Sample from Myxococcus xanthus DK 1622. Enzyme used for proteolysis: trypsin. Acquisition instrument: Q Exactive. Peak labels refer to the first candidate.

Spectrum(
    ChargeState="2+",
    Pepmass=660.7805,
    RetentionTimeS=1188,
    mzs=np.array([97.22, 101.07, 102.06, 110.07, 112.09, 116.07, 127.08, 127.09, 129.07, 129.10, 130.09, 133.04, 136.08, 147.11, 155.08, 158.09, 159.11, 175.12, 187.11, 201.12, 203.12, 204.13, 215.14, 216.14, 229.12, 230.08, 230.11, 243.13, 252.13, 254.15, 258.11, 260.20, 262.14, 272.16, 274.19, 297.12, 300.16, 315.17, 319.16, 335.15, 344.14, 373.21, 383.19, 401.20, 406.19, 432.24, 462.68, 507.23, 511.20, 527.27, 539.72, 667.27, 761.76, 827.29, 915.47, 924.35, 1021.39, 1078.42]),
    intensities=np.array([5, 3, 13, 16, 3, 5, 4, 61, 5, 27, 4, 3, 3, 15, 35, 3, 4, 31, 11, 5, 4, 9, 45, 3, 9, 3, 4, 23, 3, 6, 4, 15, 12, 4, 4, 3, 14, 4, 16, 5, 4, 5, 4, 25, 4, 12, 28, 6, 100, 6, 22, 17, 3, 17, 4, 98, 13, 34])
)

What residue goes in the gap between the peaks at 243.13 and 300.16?
Here the gap is 57.03, a match for glycine (G) with its residue mass of 57.02.

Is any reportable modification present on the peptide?
Yes. Modification list: carbamidomethylation on C6, carbamidomethylation on C7 and carbamidomethylation on C10.

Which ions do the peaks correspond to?
511.20 is y8++, 924.35 is y7, 127.09 is int GP-CO, 215.14 is a2, 155.08 is int GP, 1078.42 is y9, 175.12 is y1, 462.68 is y7++, 243.13 is b2, 539.72 is y9++, 667.27 is y5, 827.29 is y6, 300.16 is b3, 1021.39 is y8, 102.06 is E immonium, 507.23 is y4, 335.15 is y2, 406.19 is y3, 272.16 is a3, 252.13 is int GPP, 112.09 is R-NH3 immonium, 133.04 is C(cam) immonium, 158.09 is y1-NH3

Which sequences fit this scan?
LEGPPC[+57.0215]C[+57.0215]TAC[+57.0215]R (99%)

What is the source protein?
Transcription factor zinc-finger domain-containing protein (MXAN_3342, Q1D734), residues 140 to 150.